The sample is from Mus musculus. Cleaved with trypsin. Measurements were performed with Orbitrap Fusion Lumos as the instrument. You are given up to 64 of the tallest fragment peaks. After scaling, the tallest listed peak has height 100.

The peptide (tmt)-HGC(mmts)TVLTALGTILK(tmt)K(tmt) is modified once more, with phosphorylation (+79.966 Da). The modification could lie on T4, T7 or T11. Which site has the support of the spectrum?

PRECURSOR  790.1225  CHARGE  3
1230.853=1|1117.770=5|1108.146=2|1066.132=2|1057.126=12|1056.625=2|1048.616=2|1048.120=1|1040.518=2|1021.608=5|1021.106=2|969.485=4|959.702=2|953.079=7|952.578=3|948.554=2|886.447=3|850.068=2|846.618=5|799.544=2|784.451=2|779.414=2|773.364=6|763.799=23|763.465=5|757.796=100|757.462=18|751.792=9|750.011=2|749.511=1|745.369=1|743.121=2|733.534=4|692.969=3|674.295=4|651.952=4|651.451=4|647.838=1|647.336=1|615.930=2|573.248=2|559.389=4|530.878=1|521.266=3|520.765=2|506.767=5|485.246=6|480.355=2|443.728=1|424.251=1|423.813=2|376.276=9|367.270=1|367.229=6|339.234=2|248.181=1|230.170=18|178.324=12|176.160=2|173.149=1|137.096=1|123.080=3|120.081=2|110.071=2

b4+ at 674.295, b5+ at 773.364 and b6+ at 886.447 can be explained by T7 but not by T4. What is seen for y6++ at 559.389, y8++ at 651.451 and y6+ at 1117.770 fits T7 and does not fit T11. With the modification at T7, the peptide reads (tmt)-HGC(mmts)TVLT(ph)ALGTILK(tmt)K(tmt).

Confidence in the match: 99%
Annotation: {"immonium H": 110.07, "whole tag": 230.17, "a1+": 339.23, "b1+": 367.23, "y2++": 367.27, "y1+": 376.28, "y3++": 423.81, "b2+": 424.25, "b6++": 443.73, "y4++": 480.36, "b7-H3PO4++": 485.25, "b8-H3PO4++": 520.77, "b8-H3PO4++ isotope": 521.27, "y5++": 530.88, "y6++": 559.39, "b3+": 573.25, "y7++": 615.93, "y8++": 651.45, "y8++ isotope": 651.95, "b4+": 674.30, "y9-H3PO4++": 692.97, "y2+": 733.53, "a5+": 745.37, "y10-H3PO4++": 749.51, "y10-H3PO4++ isotope": 750.01, "p-H3PO4+++": 757.46, "b5+": 773.36, "p-NH3+++": 784.45, "y3+": 846.62, "b6+": 886.45, "y14-H3PO4++": 952.58, "y14-H3PO4++ isotope": 953.08, "y4+": 959.70, "b7-H3PO4+": 969.49, "b8-H3PO4+": 1040.52, "y6+": 1117.77, "y7+": 1230.85}